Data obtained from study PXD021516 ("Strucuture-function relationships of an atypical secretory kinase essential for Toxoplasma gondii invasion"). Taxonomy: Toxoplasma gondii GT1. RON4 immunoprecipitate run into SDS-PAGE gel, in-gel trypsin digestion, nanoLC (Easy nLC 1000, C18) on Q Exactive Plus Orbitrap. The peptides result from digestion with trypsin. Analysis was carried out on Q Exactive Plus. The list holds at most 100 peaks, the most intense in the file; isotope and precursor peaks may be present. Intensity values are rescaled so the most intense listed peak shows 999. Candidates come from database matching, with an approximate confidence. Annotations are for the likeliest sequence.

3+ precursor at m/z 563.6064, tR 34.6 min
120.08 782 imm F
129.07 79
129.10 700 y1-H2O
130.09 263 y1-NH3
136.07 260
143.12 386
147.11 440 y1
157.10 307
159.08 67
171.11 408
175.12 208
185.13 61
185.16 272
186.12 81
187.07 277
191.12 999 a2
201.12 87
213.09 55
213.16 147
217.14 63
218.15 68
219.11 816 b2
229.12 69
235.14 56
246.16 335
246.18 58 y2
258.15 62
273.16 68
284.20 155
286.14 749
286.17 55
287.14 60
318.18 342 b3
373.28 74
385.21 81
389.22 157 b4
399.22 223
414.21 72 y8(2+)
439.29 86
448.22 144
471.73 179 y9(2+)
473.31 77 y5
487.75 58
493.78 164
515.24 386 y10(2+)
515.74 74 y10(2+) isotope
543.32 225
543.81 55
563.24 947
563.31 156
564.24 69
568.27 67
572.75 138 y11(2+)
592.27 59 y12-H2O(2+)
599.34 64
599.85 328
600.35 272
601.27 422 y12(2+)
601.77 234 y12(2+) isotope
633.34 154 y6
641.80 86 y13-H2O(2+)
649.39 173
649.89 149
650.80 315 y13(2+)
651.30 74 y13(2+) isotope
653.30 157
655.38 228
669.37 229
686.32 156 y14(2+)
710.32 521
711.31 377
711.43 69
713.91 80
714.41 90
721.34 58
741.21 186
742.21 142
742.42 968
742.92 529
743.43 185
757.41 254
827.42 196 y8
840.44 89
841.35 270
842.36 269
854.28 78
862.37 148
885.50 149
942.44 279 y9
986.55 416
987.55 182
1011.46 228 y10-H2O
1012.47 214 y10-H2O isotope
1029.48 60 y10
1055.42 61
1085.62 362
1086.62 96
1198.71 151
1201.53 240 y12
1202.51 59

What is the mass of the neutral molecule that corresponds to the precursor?
Subtract 1.00728 from the m/z and multiply the result by 3: 1687.797 Da.

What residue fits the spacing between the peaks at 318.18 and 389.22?
A difference of 71.04 is observed; it matches alanine (A), residue mass 71.04.

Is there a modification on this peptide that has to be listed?
Yes, deamidation on N9 and carbamidomethylation on C12.

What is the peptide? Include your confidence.
AFVAVGDSN(deam)GHC(cam)GLGVK (0.99)

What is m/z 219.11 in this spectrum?
The peak at m/z 219.11 comes from b2, that is, the first 2 residues (AF), charge 1+.